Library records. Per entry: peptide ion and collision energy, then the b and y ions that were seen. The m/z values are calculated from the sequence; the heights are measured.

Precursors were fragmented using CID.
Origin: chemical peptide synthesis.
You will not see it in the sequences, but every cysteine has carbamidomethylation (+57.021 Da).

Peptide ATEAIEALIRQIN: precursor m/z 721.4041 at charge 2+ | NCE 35
246.145 : 3 = y2;
373.172 : 1 = b4;
374.203 : 6 = y3;
486.256 : 1 = b5;
530.305 : 27 = y4;
534.806 : 29 = b10^2;
535.322 : 29 = y9^2;
598.835 : 100 = b11^2;
615.298 : 2 = b6;
635.362 : 1 = y11^2;
643.389 : 12 = y5;
655.377 : 52 = b12^2;
685.886 : 1 = y12^2;
686.336 : 3 = b7;
756.473 : 2 = y6;
799.420 : 12 = b8;
827.510 : 3 = y7;
912.504 : 24 = b9;
956.552 : 3 = y8;
1068.605 : 33 = b10;
1069.636 : 16 = y9;
1140.674 : 1 = y10;
1196.663 : 32 = b11;
1309.747 : 3 = b12

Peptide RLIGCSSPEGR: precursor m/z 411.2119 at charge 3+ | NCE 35
175.119 : 2 = y1;
181.095 : 1 = y3^2;
192.142 : 1 = b3^2;
220.653 : 1 = b4^2;
229.622 : 38 = y4^2;
232.140 : 2 = y2;
270.192 : 1 = b2;
273.138 : 10 = y5^2;
300.668 : 8 = b5^2;
316.654 : 4 = y6^2;
344.184 : 10 = b6^2;
361.183 : 3 = y3;
383.277 : 4 = b3;
387.700 : 67 = b7^2;
396.669 : 1 = y7^2;
425.180 : 2 = y8^2;
436.226 : 1 = b8^2;
440.298 : 2 = b4;
458.236 : 100 = y4;
481.722 : 1 = y9^2;
500.748 : 1 = b9^2;
529.258 : 16 = b10^2;
538.264 : 1 = y10^2;
545.268 : 8 = y5;
600.329 : 5 = b5;
632.300 : 7 = y6;
687.361 : 4 = b6;
774.393 : 10 = b7;
871.445 : 1 = b8

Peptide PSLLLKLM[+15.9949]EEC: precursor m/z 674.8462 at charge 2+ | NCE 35
298.176 : 32 = b3;
308.091 : 7 = y2;
326.723 : 1 = b6^2;
383.265 : 24 = b7^2;
411.260 : 42 = b4;
413.178 : 1 = y6^2;
437.134 : 10 = y3;
469.720 : 1 = y7^2;
521.304 : 5 = b9^2;
524.344 : 59 = b5;
526.262 : 3 = y8^2;
582.804 : 5 = y9^2;
584.169 : 29 = y4;
585.826 : 40 = b10^2;
626.320 : 1 = y10^2;
652.439 : 36 = b6;
697.253 : 45 = y5;
765.523 : 37 = b7;
825.348 : 99 = y6;
912.559 : 40 = b8;
938.432 : 100 = y7;
1041.601 : 31 = b9;
1051.516 : 48 = y8;
1164.600 : 25 = y9;
1170.644 : 79 = b10;
1251.632 : 10 = y10

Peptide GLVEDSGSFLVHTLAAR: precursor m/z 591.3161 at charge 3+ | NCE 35
171.113 : 2 = b2;
175.119 : 1 = y1;
246.156 : 1 = y2;
266.166 : 1 = y5^2;
270.181 : 12 = b3;
317.193 : 2 = y3;
334.696 : 2 = y6^2;
384.230 : 2 = y7^2;
399.224 : 7 = b4;
430.277 : 1 = y4;
440.772 : 3 = y8^2;
514.251 : 9 = b5;
514.306 : 9 = y9^2;
531.325 : 2 = y5;
557.822 : 6 = y10^2;
586.333 : 1 = y11^2;
601.283 : 3 = b6;
621.312 : 2 = b12^2;
629.849 : 15 = y12^2;
658.304 : 1 = b7;
668.384 : 4 = y6;
687.362 : 39 = y13^2;
728.378 : 3 = b14^2;
745.336 : 1 = b8;
751.884 : 86 = y14^2;
763.896 : 1 = b15^2;
767.452 : 2 = y7;
799.415 : 1 = b16^2;
801.418 : 100 = y15^2;
880.536 : 1 = y8;
892.405 : 1 = b9;
1005.489 : 1 = b10;
1104.557 : 1 = b11;
1114.637 : 1 = y10;
1171.658 : 1 = y11;
1258.690 : 1 = y12

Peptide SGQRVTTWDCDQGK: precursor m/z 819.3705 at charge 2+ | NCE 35
273.119 : 1 = b3;
332.193 : 20 = y3;
429.220 : 10 = b4;
447.220 : 5 = y4;
454.682 : 1 = y7^2;
505.206 : 1 = y8^2;
516.249 : 2 = b9^2;
528.289 : 9 = b5;
596.264 : 1 = b10^2;
605.264 : 1 = y10^2;
607.250 : 69 = y5;
629.337 : 21 = b6;
653.778 : 2 = b11^2;
683.314 : 3 = y11^2;
717.807 : 2 = b12^2;
722.277 : 30 = y6;
730.384 : 16 = b7;
746.318 : 7 = b13^2;
747.344 : 3 = y12^2;
908.357 : 17 = y7;
916.464 : 33 = b8;
1009.404 : 18 = y8;
1031.490 : 100 = b9;
1110.452 : 13 = y9;
1191.521 : 9 = b10;
1209.521 : 10 = y10;
1306.548 : 74 = b11;
1365.622 : 1 = y11;
1434.607 : 21 = b12;
1491.628 : 8 = b13;
1493.680 : 1 = y12;
1550.702 : 1 = y13

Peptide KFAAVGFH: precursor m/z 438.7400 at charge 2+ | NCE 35
156.077 : 39 = y1;
230.121 : 1 = y4^2;
259.160 : 8 = b5^2;
265.640 : 1 = y5^2;
276.171 : 8 = b2;
303.145 : 4 = y2;
347.208 : 5 = b3;
360.167 : 20 = y3;
361.205 : 4 = b7^2;
374.692 : 2 = y7^2;
418.245 : 10 = b4;
459.235 : 13 = y4;
517.313 : 10 = b5;
530.272 : 17 = y5;
574.335 : 3 = b6;
601.309 : 60 = y6;
721.403 : 28 = b7;
748.378 : 100 = y7